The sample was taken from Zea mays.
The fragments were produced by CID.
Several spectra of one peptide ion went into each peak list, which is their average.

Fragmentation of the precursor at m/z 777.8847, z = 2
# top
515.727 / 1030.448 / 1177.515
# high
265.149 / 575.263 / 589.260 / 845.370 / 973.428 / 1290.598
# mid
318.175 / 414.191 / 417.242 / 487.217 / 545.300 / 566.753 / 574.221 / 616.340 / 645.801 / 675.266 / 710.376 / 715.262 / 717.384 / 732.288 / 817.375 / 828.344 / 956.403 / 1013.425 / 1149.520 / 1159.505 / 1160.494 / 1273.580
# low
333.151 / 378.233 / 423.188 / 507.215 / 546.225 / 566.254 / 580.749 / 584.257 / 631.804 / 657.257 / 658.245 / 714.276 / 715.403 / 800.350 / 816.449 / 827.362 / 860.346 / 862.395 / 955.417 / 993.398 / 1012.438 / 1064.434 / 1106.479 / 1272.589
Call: LADNC[+57.0215]TGLQGFLVF, probability 0.99
Monoisotopic mass: 1553.7548 Da
Cleavages seen: 9 of 13
Assigned peaks: y2 (265.149) | GFL internal (318.175) | QGF internal (333.151) | y3 (378.233) | b4 (414.191) | GFLV internal (417.242) | a5 (546.225) | b5 (574.221) | b6-H2O (657.257) | b6-NH3 (658.245) | b6 (675.266) | y6 (710.376) | b7-H2O (714.276) | b7-NH3 (715.262) | b7 (732.288) | a8 (817.375) | b8-H2O (827.362) | b8-NH3 (828.344) | b8 (845.370) | b9-H2O (955.417) | b9-NH3 (956.403) | b9 (973.428) | b10-H2O (1012.438) | b10-NH3 (1013.425) | b10 (1030.448) | a11 (1149.520) | b11-H2O (1159.505) | b11-NH3 (1160.494) | b11 (1177.515) | b12-H2O (1272.589) | b12-NH3 (1273.580) | b12 (1290.598)